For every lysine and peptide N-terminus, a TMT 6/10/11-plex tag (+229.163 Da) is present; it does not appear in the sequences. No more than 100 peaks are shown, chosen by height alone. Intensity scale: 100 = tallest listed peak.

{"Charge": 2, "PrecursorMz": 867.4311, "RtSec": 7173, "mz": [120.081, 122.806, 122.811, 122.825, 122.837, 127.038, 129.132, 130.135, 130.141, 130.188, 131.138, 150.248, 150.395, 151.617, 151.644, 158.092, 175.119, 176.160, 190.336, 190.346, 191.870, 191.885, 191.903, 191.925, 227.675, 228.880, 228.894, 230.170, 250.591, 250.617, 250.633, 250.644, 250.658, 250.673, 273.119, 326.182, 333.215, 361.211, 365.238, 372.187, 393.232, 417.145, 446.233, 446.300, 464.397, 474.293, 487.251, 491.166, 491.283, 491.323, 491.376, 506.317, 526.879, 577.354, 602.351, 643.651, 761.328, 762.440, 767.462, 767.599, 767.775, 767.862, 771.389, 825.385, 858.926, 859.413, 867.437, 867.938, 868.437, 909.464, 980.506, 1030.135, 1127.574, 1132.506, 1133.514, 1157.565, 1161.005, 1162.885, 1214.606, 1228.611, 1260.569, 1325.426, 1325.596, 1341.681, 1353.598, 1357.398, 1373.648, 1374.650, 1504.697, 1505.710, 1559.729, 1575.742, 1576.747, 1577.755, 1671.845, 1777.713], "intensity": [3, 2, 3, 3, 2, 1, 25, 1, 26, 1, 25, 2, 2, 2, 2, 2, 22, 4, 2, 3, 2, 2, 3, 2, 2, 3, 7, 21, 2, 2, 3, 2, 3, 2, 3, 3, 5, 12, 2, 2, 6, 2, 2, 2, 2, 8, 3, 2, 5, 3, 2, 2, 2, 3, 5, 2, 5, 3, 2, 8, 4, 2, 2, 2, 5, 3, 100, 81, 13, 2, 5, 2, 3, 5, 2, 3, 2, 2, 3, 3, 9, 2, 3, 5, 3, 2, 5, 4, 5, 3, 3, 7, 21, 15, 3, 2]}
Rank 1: MIQGSYAFSMVDR
Assignment confidence: 0.99
Bonds covered: 8 of 12 | Source protein: Glutamine--fructose-6-phosphate aminotransferase [isomerizing] (glmS, A0AAP8J3B0) | Residues: 152-164 | Precursor neutral mass: 1732.848 Da | Stretches of unproven order: G4-Y6, M10-D12
Peak annotations: 120.081 [imm. F], 129.132 [reporter ion], 130.135 [reporter ion], 130.141 [reporter ion], 131.138 [reporter ion], 158.092 [y(1)-NH3], 175.119 [y(1)], 230.170 [intact tag], 273.119 [y(2)-NH3], 333.215 [a(1)], 361.211 [b(1)], 372.187 [y(3)-NH3], 446.300 [a(2)], 474.293 [b(2)], 602.351 [b(3)], 825.385 [y(7)], 858.926 [precursor-NH3++], 909.464 [b(6)], 980.506 [b(7)], 1127.574 [b(8)], 1132.506 [y(10)], 1133.514 [y(10) isotope], 1214.606 [b(9)], 1260.569 [y(11)], 1373.648 [y(12)], 1374.650 [y(12) isotope], 1559.729 [b(12)]

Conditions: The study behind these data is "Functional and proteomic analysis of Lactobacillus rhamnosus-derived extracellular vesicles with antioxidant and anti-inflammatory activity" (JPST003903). Source organism: Lacticaseibacillus rhamnosus. Sample conditions: strain: BS-Pro-8 (KCTC 15876BP); material: bacterial vesicles (extracellular vesicles and cell-derived vesicles, pooled); method: TMT 6-plex, nano-LC C18, Orbitrap Exploris 480; tmt channels: extracellular vesicles and cell-derived vesicles. The proteins had been digested by trypsin. For these spectra the fragmentation method was HCD.